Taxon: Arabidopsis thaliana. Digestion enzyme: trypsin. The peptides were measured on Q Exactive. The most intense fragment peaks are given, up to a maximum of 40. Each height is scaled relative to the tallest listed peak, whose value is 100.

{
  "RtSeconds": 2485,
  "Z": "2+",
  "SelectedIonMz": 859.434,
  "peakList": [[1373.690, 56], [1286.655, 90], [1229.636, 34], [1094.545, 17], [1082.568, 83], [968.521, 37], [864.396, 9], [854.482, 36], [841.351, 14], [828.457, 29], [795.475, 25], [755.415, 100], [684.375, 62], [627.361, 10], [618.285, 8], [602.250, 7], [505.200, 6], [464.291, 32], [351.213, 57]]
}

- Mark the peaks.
  464.291,y4
618.285,b7-H2O
627.361,y5
684.375,y6
755.415,y7
854.482,y8
864.396,b9
968.521,y9
1082.568,y10
1229.636,y11
1286.655,y12
1373.690,y13

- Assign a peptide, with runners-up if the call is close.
  LSGSSGFNNVAGYIFGK, probability 0.99

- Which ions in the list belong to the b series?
  b9.